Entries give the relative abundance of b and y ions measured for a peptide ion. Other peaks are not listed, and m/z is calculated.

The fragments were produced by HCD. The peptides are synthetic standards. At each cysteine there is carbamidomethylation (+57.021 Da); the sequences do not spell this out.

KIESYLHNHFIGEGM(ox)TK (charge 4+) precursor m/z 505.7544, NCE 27
147.113 0.03 y1
242.186 0.01 b2
248.160 0.03 y2
319.644 0.02 y6++
371.229 0.01 b3
374.861 0.04 b9+++
376.186 0.04 y7++
423.884 0.17 b10+++
429.536 0.04 y11+++
436.237 0.02 b7++
449.721 0.03 y8++
452.217 0.13 y4
458.261 0.01 b4
461.579 0.08 b11+++
480.586 0.04 b12+++
493.259 0.02 b8++
518.250 0.02 y9++
523.600 0.03 b13+++
542.607 0.01 b14+++
550.596 0.01 y14+++
561.788 0.70 b9++
575.271 0.09 y10++
581.260 0.08 y5
593.610 0.07 y15+++
621.324 0.30 b5
625.302 0.01 b16+++
631.305 0.13 y16+++
635.322 0.52 b10++
638.281 1.00 y6
643.801 0.13 y11++
691.864 0.02 b11++
700.343 0.03 y12++
720.375 0.02 b12++
734.408 0.02 b6
751.365 0.15 y7
825.391 0.04 y14++
889.912 0.02 y15++
898.434 0.01 y8
985.510 0.02 b8

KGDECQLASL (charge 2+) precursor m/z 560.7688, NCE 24
132.102 0.21 y1
219.134 0.89 y2
290.171 0.10 y3
359.645 0.09 b6++
403.255 0.02 y4
416.187 0.20 b7++
430.193 0.02 b4
451.705 0.20 b8++
495.221 0.24 b9++
590.224 0.03 b5
718.282 0.26 b6
831.367 0.45 b7
902.404 1.00 b8
989.436 0.28 b9

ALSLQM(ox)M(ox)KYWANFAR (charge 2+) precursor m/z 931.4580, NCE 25
175.119 0.32 y1
185.128 0.13 b2
246.156 0.13 y2
272.160 0.37 b3
385.245 0.16 b4
393.224 0.21 y3
507.267 0.32 y4
578.305 0.37 y5
675.310 0.13 y10++
739.339 0.16 y11++
764.384 1.00 y6
795.881 0.34 y12++
839.397 0.97 y13++
927.447 0.58 y7
935.469 0.16 b8
1055.542 0.34 y8
1098.532 0.11 b9
1202.578 0.24 y9
1284.612 0.16 b10
1349.613 0.13 y10
1477.672 0.16 y11

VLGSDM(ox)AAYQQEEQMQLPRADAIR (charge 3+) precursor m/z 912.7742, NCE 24
175.119 0.05 y1
213.160 0.34 b2
270.181 0.10 b3
357.213 0.05 b4
359.240 0.11 y3
399.733 0.20 y7++
456.275 0.06 y8++
472.240 0.13 b5
520.304 0.04 y9++
585.824 0.05 y10++
649.854 0.05 y11++
690.313 0.06 b7
714.375 0.05 y12++
761.350 0.10 b8
778.896 0.13 y13++
842.925 0.19 y14++
906.955 0.29 y15++
988.486 0.57 y16++
1024.005 0.49 y17++
1052.472 0.06 b10
1059.523 0.23 y18++
1133.041 0.28 y19++
1180.530 0.03 b11
1190.555 0.29 y20++
1234.071 0.10 y21++
1262.581 1.00 y22++

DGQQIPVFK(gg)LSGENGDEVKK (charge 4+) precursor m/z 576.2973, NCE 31
147.113 0.27 y1
173.056 0.13 b2
275.208 0.08 y2
301.114 0.22 b3
374.276 0.05 y3
395.209 0.11 y7++
429.173 0.38 b4
473.248 0.04 y12+++
488.241 0.11 y9++
522.270 0.26 y13+++
531.757 0.27 y10++
542.257 0.26 b5
587.644 1.00 y15+++
588.299 0.68 y11++
618.346 0.06 y5
625.339 0.10 y16+++
639.310 0.09 b6
675.367 0.22 y6
709.368 0.43 y12++
738.378 0.10 b7
757.386 0.07 b13++
782.902 0.66 y13++
789.410 0.25 y7
814.407 0.06 b14++
832.436 0.15 y14++
880.963 0.89 y15++
975.474 0.15 y9
1062.506 0.18 y10
1175.590 0.11 y11

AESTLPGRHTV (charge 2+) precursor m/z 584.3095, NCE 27
201.087 0.13 b2
219.134 0.03 y2
288.119 0.05 b3
333.688 0.07 y6++
389.167 0.07 b4
502.251 0.06 b5
525.770 0.08 b10++
569.315 0.04 y5
666.368 1.00 y6
779.452 0.11 y7
880.500 0.07 y8
967.532 0.16 y9

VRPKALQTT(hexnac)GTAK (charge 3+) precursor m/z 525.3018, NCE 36
147.113 0.69 y1
218.150 0.62 y2
256.177 1.00 b2
276.684 0.08 b5++
319.198 0.22 y3
333.227 0.11 b6++
376.219 0.45 y4
397.256 0.03 b7++
447.780 0.03 b8++
481.325 0.19 b4
552.362 0.31 b5
665.446 0.26 b6
781.394 0.04 y6
793.504 0.32 b7
894.552 0.13 b8

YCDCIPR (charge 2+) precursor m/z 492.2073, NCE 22
175.119 0.02 y1
272.172 0.31 y2
324.101 0.36 b2
385.256 0.06 y3
410.676 0.28 y6++
439.128 0.08 b3
545.286 0.18 y4
599.159 0.04 b4
660.313 1.00 y5
712.243 0.05 b5
820.344 0.36 y6

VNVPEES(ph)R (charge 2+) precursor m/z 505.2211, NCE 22
214.119 0.74 b2
313.187 0.35 b3
342.117 0.01 y2
349.131 0.05 y5++
398.665 0.07 y6++
455.687 0.02 y7++
600.203 0.02 y4
697.255 1.00 y5
796.324 0.17 y6
910.367 0.04 y7

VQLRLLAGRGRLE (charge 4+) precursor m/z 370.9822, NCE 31
148.060 0.01 y1
228.134 0.01 b2
379.717 0.06 y7++
380.904 0.04 y10+++
418.598 0.53 y11+++
436.259 0.09 y8++
461.284 1.00 y12+++
474.267 0.03 y4
492.801 0.08 y9++

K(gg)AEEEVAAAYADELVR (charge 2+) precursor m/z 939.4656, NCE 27
175.119 0.11 y1
274.187 0.06 y2
314.182 0.28 b2
387.271 0.07 y3
443.225 0.27 b3
516.314 0.07 y4
572.267 0.21 b4
631.341 0.08 y5
701.310 0.23 b5
702.378 0.22 y6
800.378 0.45 b6
865.441 0.39 y7
871.416 0.27 b7
936.479 0.50 y8
942.453 0.32 b8
1007.516 0.58 y9
1013.490 0.22 b9
1078.553 1.00 y10
1176.553 0.09 b10
1177.621 0.50 y11
1306.664 0.21 y12
1435.706 0.29 y13
1564.749 0.36 y14